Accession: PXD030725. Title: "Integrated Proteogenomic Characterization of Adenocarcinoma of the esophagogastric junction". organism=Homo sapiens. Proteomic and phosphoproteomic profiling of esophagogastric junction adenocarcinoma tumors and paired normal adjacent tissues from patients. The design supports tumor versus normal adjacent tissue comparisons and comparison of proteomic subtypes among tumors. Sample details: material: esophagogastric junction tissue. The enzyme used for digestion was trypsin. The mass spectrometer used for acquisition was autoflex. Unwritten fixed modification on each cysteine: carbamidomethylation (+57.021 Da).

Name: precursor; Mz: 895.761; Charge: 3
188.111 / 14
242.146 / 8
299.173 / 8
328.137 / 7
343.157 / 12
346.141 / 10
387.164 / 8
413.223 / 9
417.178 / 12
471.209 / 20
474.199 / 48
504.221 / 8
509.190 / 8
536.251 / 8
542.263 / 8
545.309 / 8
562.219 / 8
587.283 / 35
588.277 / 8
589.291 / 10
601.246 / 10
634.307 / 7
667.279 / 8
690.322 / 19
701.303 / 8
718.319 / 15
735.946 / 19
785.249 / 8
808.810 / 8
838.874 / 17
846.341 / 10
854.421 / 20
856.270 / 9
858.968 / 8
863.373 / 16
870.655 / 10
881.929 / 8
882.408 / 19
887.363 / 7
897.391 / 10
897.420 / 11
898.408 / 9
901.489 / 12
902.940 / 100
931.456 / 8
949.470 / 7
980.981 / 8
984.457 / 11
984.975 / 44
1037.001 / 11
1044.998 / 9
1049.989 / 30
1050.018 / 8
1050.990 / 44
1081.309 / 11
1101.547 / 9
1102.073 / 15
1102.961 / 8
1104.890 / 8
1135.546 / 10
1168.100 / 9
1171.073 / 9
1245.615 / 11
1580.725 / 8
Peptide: DVMAGLMYPPPLYDAHELWHAMK
Chance of being right: 90%
Other possibilities: none in contention
Modified residues: none
Chemical formula: C124H181N29O32S3
Theoretical neutral mass: 2684.2590 Da
Share of listed intensity explained: 34%
Source protein: Annexin A10 (ANXA10, Q9UJ72)
Location: 81-103
Measured neutral mass: 2684.261 Da
Order not shown by the fragments: D1-M3, P10-K23
Labelled peaks: 242.146 is internal AGL, 346.141 is b3, 417.178 is b4, 474.199 is b5, 587.283 is b6, 718.319 is b7, 854.421 is y14++, 863.373 is b8-H2O, 897.420 is y7-NH3, 902.940 is y15++, 1049.989 is y17++